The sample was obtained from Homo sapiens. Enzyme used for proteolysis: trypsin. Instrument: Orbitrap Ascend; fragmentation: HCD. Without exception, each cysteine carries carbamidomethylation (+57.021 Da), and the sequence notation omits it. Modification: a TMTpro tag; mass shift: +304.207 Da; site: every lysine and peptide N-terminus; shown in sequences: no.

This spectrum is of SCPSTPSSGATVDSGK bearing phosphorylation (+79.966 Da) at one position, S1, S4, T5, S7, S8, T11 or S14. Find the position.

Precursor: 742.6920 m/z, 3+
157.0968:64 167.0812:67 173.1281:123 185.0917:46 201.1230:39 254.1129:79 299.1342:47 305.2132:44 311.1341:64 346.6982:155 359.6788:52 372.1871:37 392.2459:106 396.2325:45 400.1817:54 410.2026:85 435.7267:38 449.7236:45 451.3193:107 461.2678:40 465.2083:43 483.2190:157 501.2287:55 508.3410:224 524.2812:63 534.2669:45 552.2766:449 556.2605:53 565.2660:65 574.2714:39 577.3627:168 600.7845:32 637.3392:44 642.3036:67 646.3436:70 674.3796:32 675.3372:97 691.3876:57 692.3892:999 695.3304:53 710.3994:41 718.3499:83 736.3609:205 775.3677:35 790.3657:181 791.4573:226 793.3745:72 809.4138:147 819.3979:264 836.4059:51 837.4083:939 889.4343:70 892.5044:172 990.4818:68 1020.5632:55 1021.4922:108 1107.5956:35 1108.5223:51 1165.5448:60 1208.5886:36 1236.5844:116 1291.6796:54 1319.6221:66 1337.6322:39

Site = S14; peptide = SCPSTPSSGATVDS(ph)GK. For y3 at 675.3372, y4 at 790.3657 and y5 at 889.4343, S14 gives a match and placement on T11 gives none. y3 at 675.3372, y4 at 790.3657 and b10 at 1236.5844 can be explained by S14 but not by S8. With the modification on S14 there is a fit to y4 at 790.3657, b7 at 1021.4922 and b10 at 1236.5844; with it on S7 there is not.

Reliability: 99%
Explained peaks: 157.0968 -> int. PS-CO; 167.0812 -> int. PS-H2O; 173.1281 -> int. TV-CO; 185.0917 -> int. PS; 201.1230 -> int. TV; 305.2132 -> tag ion; 346.6982 -> y4-H3PO4²⁺; 392.2459 -> b1; 396.2325 -> y5-H3PO4²⁺; 400.1817 -> int. PSSGA; 451.3193 -> y1; 501.2287 -> int. PSSGAT; 508.3410 -> y2; 524.2812 -> a2; 534.2669 -> b2-H2O; 552.2766 -> b2; 577.3627 -> y3-H3PO4; 646.3436 -> y11-H3PO4²⁺; 675.3372 -> y3; 692.3892 -> y4-H3PO4; 695.3304 -> y11²⁺; 718.3499 -> b4-H2O; 736.3609 -> b4; 790.3657 -> y4; 791.4573 -> y5-H3PO4; 809.4138 -> a5; 819.3979 -> b5-H2O; 837.4083 -> b5; 889.4343 -> y5; 892.5044 -> y6-H3PO4; 990.4818 -> y6; 1020.5632 -> y8-H3PO4; 1021.4922 -> b7; 1107.5956 -> y9-H3PO4; 1108.5223 -> b8; 1165.5448 -> b9; 1208.5886 -> a10; 1236.5844 -> b10; 1291.6796 -> y11-H3PO4; 1319.6221 -> b11-H2O; 1337.6322 -> b11